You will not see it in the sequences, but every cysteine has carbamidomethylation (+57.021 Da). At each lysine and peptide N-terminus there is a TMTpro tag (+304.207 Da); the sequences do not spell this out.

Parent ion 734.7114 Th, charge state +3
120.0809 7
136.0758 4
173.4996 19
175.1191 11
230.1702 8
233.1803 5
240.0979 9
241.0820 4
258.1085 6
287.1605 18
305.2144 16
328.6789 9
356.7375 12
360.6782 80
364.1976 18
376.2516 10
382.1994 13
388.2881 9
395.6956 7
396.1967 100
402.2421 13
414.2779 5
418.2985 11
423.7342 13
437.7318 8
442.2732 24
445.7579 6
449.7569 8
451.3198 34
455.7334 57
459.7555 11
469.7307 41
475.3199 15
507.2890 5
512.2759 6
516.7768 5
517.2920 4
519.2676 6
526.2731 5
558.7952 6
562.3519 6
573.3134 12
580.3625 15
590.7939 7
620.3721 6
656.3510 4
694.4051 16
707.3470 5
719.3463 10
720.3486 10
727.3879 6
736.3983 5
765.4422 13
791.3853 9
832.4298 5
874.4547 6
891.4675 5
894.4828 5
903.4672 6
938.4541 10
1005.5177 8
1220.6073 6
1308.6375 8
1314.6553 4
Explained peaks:
ion	m/z
b(4)++	396.20
b(3)++	360.68
b(5)++	469.73
y(1)	451.32
b(1)	442.27
b(2)++	287.16
whole tag	305.21
y(3)	694.41
y(2)	580.36
y(4)	765.44
b(2)	573.31
b(3)	720.35
b(9)++	719.35
b(5)	938.45
int(EQ-H2O)	240.10
b(4)	791.39
b(8)	1308.64
y(6)-NH3	1005.52
F immonium	120.08
b(7)++	590.79
y(2)-H2O	562.35
b(4)-CH4SO	727.39
int(EQ)	258.11
b(5)-CH4SO	874.45
y(5)	894.48
b(6)++	526.27
a(1)	414.28
b(3)-CH4SO	656.35
Peptide call: HMM(ox)AFIEQEANEK 99%
Monoisotopic mass: 2201.1106 Da
Matched intensity: 59%
Bonds covered: 12 of 12
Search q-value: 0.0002
Measured neutral mass: 2201.112 Da

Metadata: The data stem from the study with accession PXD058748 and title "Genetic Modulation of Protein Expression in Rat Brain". The sample analysed here came from Rattus norvegicus. The proteins underwent trypsin digestion. Spectra were acquired by HCD fragmentation; the instrument was Orbitrap Fusion.